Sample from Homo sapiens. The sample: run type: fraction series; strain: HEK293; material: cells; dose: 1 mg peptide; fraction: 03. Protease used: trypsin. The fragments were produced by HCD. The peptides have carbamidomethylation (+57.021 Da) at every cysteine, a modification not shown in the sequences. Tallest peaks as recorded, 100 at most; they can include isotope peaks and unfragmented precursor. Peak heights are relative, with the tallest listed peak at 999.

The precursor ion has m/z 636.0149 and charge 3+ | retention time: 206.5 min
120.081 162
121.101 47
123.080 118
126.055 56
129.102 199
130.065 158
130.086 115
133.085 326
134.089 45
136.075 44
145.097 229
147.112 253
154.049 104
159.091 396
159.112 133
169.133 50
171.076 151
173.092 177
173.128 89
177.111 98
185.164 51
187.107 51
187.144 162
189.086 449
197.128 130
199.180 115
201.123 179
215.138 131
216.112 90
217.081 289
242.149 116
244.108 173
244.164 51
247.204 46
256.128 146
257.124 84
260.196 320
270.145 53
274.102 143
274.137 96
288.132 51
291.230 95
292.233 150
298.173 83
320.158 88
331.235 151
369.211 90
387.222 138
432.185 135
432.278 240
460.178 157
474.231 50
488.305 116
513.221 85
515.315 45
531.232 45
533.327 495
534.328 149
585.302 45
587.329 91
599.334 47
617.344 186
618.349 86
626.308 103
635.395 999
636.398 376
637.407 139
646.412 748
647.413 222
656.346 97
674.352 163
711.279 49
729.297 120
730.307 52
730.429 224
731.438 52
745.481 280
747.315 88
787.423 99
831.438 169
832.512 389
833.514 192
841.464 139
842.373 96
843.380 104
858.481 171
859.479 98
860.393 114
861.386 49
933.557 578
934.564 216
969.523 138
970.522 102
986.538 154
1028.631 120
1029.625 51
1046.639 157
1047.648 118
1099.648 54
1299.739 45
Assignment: SEGWWTLLTSVLTTALK
Est. probability: 99%
Molecular formula: C89H140N20O26 | Monoisotopic mass: 1905.0248 Da | Share of listed intensity explained: 56% | From protein: Trafficking protein particle complex subunit 11 (TRAPPC11, Q7Z392) | Protein positions: 485-501 | Taxon: Homo sapiens | Precursor neutral mass: 1905.023 Da | Order not fixed by the main ion series: S1-E2, W5-T6
Matched peaks: 646.41 (y6), 933.56 (y9), 533.33 (y5), 189.09 (a2), 159.09 (imm W), 832.51 (y8), 260.20 (y2), 217.08 (b2), 745.48 (y7), 147.11 (y1), 432.28 (y4), 145.10 (TA-CO internal), 647.41 (y6 isotope), 934.56 (y9 isotope), 129.10 (y1-H2O), 833.51 (y8 isotope), 173.09 (TA internal), 244.11 (GW internal), 187.14 (TL-CO internal), 460.18 (b4), 1046.64 (y10), 331.24 (y3), 534.33 (y5 isotope), 256.13 (TTA-H2O internal), 274.10 (b3), 387.22 (LTTA internal), 432.19 (a4), 159.11 (SV-CO internal), 215.14 (TL internal), 197.13 (TL-H2O internal), 729.30 (b6-H2O), 1028.63 (y10-H2O), 1047.65 (y10 isotope), 130.09 (y1-NH3), 860.39 (b7), 843.38 (b7-H2O isotope), 842.37 (b7-H2O), 274.14 (TTA internal), 216.11 (GW-CO internal), 747.32 (b6), 187.11 (SV internal), 288.13 (WT internal), 531.23 (GWWT internal), 515.32 (y5-H2O)